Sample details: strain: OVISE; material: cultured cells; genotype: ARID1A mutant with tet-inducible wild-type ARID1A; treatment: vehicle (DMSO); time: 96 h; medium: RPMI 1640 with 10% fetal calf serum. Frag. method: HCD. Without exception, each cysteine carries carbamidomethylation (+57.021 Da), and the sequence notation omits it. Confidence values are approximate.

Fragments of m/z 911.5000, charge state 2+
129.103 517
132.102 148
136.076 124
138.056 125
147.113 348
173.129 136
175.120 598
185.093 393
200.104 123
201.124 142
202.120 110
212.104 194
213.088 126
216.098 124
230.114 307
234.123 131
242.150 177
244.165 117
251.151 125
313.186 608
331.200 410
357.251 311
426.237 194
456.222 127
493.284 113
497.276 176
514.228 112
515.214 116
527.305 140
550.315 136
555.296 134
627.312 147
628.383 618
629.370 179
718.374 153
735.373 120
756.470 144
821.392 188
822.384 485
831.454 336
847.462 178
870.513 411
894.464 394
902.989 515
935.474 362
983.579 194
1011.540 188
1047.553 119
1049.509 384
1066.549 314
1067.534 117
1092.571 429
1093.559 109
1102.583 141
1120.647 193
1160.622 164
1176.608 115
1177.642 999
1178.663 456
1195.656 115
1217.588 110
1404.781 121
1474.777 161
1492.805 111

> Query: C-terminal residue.
L/I = leucine or isoleucine.

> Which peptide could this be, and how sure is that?
QTTSNLGHLNKPSIQAL
Confidence: high, 99%
Lower-ranked matches: -

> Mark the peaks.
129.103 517 unassigned
132.102 148 y_1
136.076 124 unassigned
138.056 125 unassigned
147.113 348 unassigned
173.129 136 unassigned
175.120 598 unassigned
185.093 393 unassigned
200.104 123 unassigned
201.124 142 unassigned
202.120 110 a_2
212.104 194 b_2-H2O
213.088 126 b_2-NH3
216.098 124 unassigned
230.114 307 b_2
234.123 131 unassigned
242.150 177 unassigned
244.165 117 unassigned
251.151 125 unassigned
313.186 608 y_3-H2O
331.200 410 y_3
357.251 311 unassigned
426.237 194 int(PSIQ)
456.222 127 unassigned
493.284 113 unassigned
497.276 176 int(PSIQA)
514.228 112 b_5-H2O
515.214 116 b_5-NH3
527.305 140 unassigned
550.315 136 unassigned
555.296 134 unassigned
627.312 147 b_6-H2O
628.383 618 unassigned
629.370 179 unassigned
718.374 153 unassigned
735.373 120 unassigned
756.470 144 y_7
821.392 188 b_8-H2O
822.384 485 b_8-NH3
831.454 336 unassigned
847.462 178 y_16(2+)
870.513 411 y_8
894.464 394 unassigned
902.989 515 parent-NH3(2+)
935.474 362 b_9-NH3
983.579 194 y_9
1011.540 188 unassigned
1047.553 119 unassigned
1049.509 384 b_10-NH3
1066.549 314 unassigned
1067.534 117 unassigned
1092.571 429 unassigned
1093.559 109 unassigned
1102.583 141 unassigned
1120.647 193 y_10
1160.622 164 y_11-NH3
1176.608 115 b_11-H2O
1177.642 999 unassigned
1178.663 456 unassigned
1195.656 115 unassigned
1217.588 110 unassigned
1404.781 121 y_13
1474.777 161 b_14-NH3
1492.805 111 unassigned